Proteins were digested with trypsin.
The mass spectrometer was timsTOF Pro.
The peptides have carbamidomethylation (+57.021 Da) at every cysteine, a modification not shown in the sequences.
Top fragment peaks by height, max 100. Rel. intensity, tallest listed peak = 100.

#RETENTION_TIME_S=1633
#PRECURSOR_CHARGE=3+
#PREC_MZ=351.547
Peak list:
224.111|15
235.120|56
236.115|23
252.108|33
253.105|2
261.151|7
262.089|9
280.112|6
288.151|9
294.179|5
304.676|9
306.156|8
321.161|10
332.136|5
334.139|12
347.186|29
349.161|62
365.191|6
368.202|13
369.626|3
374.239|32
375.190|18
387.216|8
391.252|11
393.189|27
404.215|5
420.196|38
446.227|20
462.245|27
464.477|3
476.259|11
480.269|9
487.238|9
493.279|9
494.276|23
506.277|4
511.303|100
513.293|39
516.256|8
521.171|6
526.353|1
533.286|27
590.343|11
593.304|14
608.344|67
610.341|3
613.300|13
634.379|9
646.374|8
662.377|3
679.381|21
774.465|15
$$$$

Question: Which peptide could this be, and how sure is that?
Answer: FIIAPHNIK
Estimated confidence: 99%

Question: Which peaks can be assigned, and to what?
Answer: 608.34 [y5+] | 304.68 [y5++] | 374.24 [b3+ +FII] | 679.38 [b6+ +APH] | 493.28 [y4-H2O+] | 365.19 [HNI internal] | 420.20 [APHN internal]

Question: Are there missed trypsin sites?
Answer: The peptide contains none.

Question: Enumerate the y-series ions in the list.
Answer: y5.

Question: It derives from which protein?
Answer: 3-deoxy-D-manno-octulosonic acid transferase (SAMN05444388_101183, A0A1M5FZJ4), residues 257 to 265; number of other genes with the same peptide: 1.

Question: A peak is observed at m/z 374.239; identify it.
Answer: What appears at m/z 374.239 is b3+, namely the first 3 residues (FII), charge 1+.